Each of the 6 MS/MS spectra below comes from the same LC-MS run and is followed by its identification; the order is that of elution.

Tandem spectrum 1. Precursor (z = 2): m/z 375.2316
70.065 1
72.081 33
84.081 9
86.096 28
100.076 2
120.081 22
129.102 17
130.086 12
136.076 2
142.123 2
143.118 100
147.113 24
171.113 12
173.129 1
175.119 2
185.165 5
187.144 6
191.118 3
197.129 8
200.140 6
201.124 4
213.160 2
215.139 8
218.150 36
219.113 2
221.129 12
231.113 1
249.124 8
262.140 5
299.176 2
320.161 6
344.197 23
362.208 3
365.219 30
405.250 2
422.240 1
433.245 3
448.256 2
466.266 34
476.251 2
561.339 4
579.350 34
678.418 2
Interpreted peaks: 72.08: immonium V; 84.08: immonium K-NH3; 86.10: immonium L/I; 120.08: immonium F; 129.10: y1-H2O; 130.09: y1-NH3; 143.12: a2; 147.11: y1; 171.11: b2; 185.17: internal VI-CO; 187.14: internal IT-CO; 191.12: internal FA-CO; 197.13: internal IT-H2O; 200.14: y2-H2O; 201.12: y2-NH3; 213.16: internal VI; 215.14: internal IT; 218.15: y2; 219.11: internal FA; 221.13: internal TF-CO; 231.11: internal TF-H2O; 249.12: internal TF; 320.16: internal TFA; 344.20: internal ITF-H2O; 362.21: internal ITF; 365.22: y3; 433.25: internal ITFA; 448.26: y4-H2O; 466.27: y4; 561.34: y5-H2O; 579.35: y5; 678.42: y6
Candidate: AVITFAK - 99%
Mods: none
Bonds covered: 6 of 6
Measured neutral mass: 748.449 Da

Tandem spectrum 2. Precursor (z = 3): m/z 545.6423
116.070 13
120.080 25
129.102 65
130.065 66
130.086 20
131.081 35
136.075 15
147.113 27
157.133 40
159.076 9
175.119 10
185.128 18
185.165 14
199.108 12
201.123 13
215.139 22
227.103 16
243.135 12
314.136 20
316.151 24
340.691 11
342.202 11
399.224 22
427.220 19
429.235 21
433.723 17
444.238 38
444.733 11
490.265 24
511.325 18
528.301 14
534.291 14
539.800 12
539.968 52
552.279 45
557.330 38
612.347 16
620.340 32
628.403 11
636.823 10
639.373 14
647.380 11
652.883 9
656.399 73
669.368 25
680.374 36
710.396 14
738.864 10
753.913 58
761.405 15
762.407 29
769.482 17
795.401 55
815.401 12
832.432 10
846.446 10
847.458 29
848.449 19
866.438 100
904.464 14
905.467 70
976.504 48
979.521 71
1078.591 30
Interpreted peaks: 120.08: immonium F; 129.10: y1-H2O; 130.09: y1-NH3; 147.11: y1; 157.13: internal IA-CO; 185.13: internal IA; 199.11: b2-NH3; 314.14: b3-NH3; 316.15: internal SDL; 340.69: y6^2; 342.20: internal DLL; 399.22: internal VIAD; 427.22: b4-NH3; 429.24: internal SDLL; 433.72: y8^2; 490.27: y9^2; 539.80: y10^2; 539.97: prec-NH3^3; 552.28: y5; 557.33: b5; 628.40: a6; 639.37: b6-NH3; 652.88: y12^2; 656.40: b6; 680.37: y6; 710.40: y13^2; 753.91: y14^2; 769.48: b7; 795.40: y7; 866.44: y8; 979.52: y9; 1078.59: y10
Candidate: KSDLLVIADKGNSFK - 99%
Mods: none
Bonds covered: 10 of 14
From protein: Plastid transcriptionally active 6 (KIW84_052575, A0A9D5AFF5)
Measured neutral mass: 1633.905 Da

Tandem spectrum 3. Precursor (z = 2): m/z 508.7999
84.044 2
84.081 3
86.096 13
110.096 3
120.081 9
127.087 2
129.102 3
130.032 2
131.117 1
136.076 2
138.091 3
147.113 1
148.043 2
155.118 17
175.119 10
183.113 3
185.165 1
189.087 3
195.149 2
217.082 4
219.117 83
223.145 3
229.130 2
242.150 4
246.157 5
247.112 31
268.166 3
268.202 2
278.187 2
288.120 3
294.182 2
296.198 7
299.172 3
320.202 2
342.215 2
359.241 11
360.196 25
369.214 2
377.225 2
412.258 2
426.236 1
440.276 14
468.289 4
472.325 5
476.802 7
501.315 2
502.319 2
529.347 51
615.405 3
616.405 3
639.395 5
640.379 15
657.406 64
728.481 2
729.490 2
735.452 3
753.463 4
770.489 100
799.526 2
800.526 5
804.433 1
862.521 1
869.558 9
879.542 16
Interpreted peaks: 84.04: immonium Q-NH3; 86.10: immonium L/I; 175.12: y1; 183.11: b2-CH4SO; 219.12: a2; 229.13: y2-NH3; 242.15: internal LQ; 246.16: y2; 247.11: b2; 296.20: b3-CH4SO; 299.17: internal LQG; 342.22: y3-NH3; 359.24: y3; 360.20: b3; 412.26: internal LQGI; 472.33: y4; 476.80: prec-CH4SO^2; 529.35: y5; 640.38: y6-NH3; 657.41: y6; 753.46: y7-NH3; 770.49: y7; 869.56: y8
Candidate: M[Oxidation]VLQGILAR - 99%
Mods: oxidation on M1
Bonds covered: 8 of 8
From protein: Zeaxanthin epoxidase, chloroplastic (KIW84_042651, A0A9D4XFT2)
Measured neutral mass: 1015.585 Da

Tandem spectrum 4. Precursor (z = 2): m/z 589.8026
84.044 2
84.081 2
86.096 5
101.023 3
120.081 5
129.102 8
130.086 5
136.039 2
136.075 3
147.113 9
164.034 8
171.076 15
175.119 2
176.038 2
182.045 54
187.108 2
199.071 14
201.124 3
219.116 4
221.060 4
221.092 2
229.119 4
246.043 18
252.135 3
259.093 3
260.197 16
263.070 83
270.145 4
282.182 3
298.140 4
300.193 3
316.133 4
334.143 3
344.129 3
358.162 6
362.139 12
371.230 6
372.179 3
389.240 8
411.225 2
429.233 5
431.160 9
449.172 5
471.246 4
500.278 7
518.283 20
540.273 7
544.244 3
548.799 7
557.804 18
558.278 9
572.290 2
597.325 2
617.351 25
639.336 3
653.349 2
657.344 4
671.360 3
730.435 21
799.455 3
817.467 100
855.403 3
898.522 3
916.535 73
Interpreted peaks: 84.04: immonium E-H2O; 84.08: immonium K-NH3; 86.10: immonium L/I; 129.10: y1-H2O; 130.09: y1-NH3; 147.11: y1; 187.11: internal VS; 199.07: b2-CH4SO; 201.12: internal SL; 229.12: internal VE; 259.09: internal EE; 260.20: y2; 263.07: b2; 282.18: internal VSL-H2O; 298.14: b3-CH4SO; 300.19: internal VSL; 334.14: a3; 344.13: b3-H2O; 358.16: internal VEE; 362.14: b3; 371.23: y3-H2O; 372.18: internal EEL; 389.24: y3; 429.23: internal SLVE; 431.16: b4-H2O; 449.17: b4; 471.25: internal LVEE; 518.28: y4; 544.24: b5-H2O; 557.80: prec-CH4SO^2; 597.33: b6-CH4SO; 617.35: y5; 730.44: y6; 799.46: y7-H2O; 817.47: y7; 898.52: y8-H2O; 916.54: y8
Candidate: DM[Oxidation]VSLVEELK - 99%
Mods: oxidation on M2
Bonds covered: 8 of 9
Measured neutral mass: 1177.591 Da

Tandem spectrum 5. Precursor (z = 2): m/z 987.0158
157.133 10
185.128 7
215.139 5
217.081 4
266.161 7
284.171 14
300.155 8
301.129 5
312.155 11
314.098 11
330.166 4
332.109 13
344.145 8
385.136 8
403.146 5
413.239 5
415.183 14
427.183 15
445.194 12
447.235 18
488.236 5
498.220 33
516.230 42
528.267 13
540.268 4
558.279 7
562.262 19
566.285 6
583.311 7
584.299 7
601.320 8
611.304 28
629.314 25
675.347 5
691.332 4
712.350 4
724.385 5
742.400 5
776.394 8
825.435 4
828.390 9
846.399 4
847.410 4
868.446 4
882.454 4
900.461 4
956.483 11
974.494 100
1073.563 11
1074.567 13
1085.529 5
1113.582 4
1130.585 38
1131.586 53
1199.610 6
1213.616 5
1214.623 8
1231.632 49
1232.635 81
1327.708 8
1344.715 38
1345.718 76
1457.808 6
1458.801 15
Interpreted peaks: 157.13: a2; 185.13: b2; 215.14: internal TI; 217.08: internal DT; 266.16: y2-H2O; 284.17: y2; 300.16: b3; 301.13: internal YH; 312.16: internal DTI-H2O; 314.10: internal DDT-H2O; 330.17: internal DTI; 332.11: internal DDT; 344.15: internal LDD; 413.24: internal PTTI; 415.18: b4; 445.19: internal LDDT; 447.24: y3; 488.24: a5; 498.22: b5-H2O; 516.23: b5; 528.27: internal PTTID; 562.26: y4; 601.32: a6; 611.30: b6-H2O; 629.31: b6; 675.35: y5; 691.33: internal PTTIDY; 724.39: b7-H2O; 742.40: b7; 776.39: y6; 825.44: b8-H2O; 882.45: b9-H2O; 900.46: b9; 956.48: y8-H2O; 974.49: y8; 1073.56: y9; 1074.57: y9 iso1; 1130.59: y10; 1213.62: y11-H2O; 1231.63: y11; 1344.72: y12; 1457.81: y13
Candidate: ALDDTIITGVPTTIDYHK - 99%
Mods: none
Bonds covered: 14 of 17
From protein: Biotin carboxylase (KIW84_070615, A0A9D4VGS8)
Measured neutral mass: 1972.017 Da

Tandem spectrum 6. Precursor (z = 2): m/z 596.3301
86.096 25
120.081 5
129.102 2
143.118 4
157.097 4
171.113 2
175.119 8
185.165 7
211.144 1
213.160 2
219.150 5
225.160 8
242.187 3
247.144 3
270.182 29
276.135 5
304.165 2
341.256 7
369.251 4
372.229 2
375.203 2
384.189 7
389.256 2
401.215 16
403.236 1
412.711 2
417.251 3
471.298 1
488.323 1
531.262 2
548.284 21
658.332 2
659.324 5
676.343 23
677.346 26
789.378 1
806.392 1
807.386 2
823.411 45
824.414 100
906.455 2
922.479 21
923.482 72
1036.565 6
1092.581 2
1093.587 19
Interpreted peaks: 86.10: immonium L/I; 120.08: immonium F; 129.10: a2; 143.12: internal GI-CO; 157.10: b2; 171.11: internal GI; 175.12: y1; 185.17: internal IV-CO; 213.16: internal IV; 219.15: internal VF-CO; 242.19: a3; 247.14: internal VF; 270.18: b3; 276.14: internal FQ; 304.17: y2; 341.26: a4; 369.25: b4; 375.20: internal VFQ; 384.19: y3-NH3; 401.22: y3; 417.25: internal GIVF; 531.26: y4-NH3; 548.28: y4; 658.33: y5-H2O; 676.34: y5; 806.39: y6-NH3; 823.41: y6; 922.48: y7; 1092.58: y9
Candidate: VGIVFQFPER - 99%
Mods: none
Bonds covered: 9 of 9
From protein: ABC transporter I member 11 (KIW84_035469, A0A9D4Y1D5)
Measured neutral mass: 1190.646 Da

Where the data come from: The sample material stems from Lathyrus oleraceus. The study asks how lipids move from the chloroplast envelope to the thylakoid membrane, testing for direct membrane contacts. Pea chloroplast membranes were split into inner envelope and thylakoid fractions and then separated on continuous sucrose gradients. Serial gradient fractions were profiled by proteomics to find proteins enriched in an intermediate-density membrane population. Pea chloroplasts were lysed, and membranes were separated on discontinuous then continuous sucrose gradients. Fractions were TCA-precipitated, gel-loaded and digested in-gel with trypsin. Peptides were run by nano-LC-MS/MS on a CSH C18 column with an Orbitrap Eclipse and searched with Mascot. Sample details: material: chloroplast membrane fraction; extract: sucrose gradient membrane fraction, in-gel tryptic digest. enzyme=trypsin. Acquisition was done on Orbitrap Eclipse.